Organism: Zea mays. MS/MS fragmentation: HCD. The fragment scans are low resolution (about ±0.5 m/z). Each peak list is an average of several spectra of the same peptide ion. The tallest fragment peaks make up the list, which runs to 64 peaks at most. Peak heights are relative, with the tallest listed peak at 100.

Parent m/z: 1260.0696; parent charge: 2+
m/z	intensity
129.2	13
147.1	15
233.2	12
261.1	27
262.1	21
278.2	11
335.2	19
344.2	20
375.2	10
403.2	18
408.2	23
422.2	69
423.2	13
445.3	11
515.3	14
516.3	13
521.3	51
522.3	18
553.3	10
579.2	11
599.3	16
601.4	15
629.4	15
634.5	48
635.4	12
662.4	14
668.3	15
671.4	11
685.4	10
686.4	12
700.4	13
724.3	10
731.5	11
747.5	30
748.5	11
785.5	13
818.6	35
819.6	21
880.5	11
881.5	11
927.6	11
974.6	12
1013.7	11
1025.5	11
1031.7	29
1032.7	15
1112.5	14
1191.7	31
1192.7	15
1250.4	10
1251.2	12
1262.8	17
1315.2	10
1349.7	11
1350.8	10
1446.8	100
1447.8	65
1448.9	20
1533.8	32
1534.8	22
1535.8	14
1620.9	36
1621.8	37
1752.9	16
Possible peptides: {"M[Oxidation]LM[Oxidation]N[Deamidated]GTSMSSPSAC[Carbamidomethyl]GGVALLVSGMK": "90%", "M[Oxidation]LMN[Deamidated]GTSM[Oxidation]SSPSAC[Carbamidomethyl]GGVALLVSGMK": "5%"}
The site of the modification is ambiguous.
Stretches of unproven order: M1-L2, N4-M8, G16-V17
Fragment matches for the leading candidate:
129.2	13	y1-H2O
147.1	15	y1
233.2	12	a2
261.1	27	b2
262.1	21	unassigned
278.2	11	y2
335.2	19	y3
344.2	20	unassigned
375.2	10	unassigned
403.2	18	unassigned
408.2	23	b3
422.2	69	y4
423.2	13	y4 isotope
445.3	11	unassigned
515.3	14	unassigned
516.3	13	unassigned
521.3	51	y5
522.3	18	y5 isotope
553.3	10	unassigned
579.2	11	unassigned
599.3	16	unassigned
601.4	15	unassigned
629.4	15	unassigned
634.5	48	y6
635.4	12	y6 isotope
662.4	14	unassigned
668.3	15	unassigned
671.4	11	unassigned
685.4	10	unassigned
686.4	12	unassigned
700.4	13	unassigned
724.3	10	unassigned
731.5	11	unassigned
747.5	30	y7
748.5	11	y7 isotope
785.5	13	unassigned
818.6	35	y8
819.6	21	y8 isotope
880.5	11	unassigned
881.5	11	unassigned
927.6	11	unassigned
974.6	12	y10
1013.7	11	y11-H2O
1025.5	11	unassigned
1031.7	29	y11
1032.7	15	y11 isotope
1112.5	14	unassigned
1191.7	31	y12
1192.7	15	y12 isotope
1250.4	10	unassigned
1251.2	12	p-H2O++
1262.8	17	y13
1315.2	10	unassigned
1349.7	11	y14
1350.8	10	y14 isotope
1446.8	100	y15
1447.8	65	y15 isotope
1448.9	20	unassigned
1533.8	32	y16
1534.8	22	y16 isotope
1535.8	14	unassigned
1620.9	36	y17
1621.8	37	y17 isotope
1752.9	16	unassigned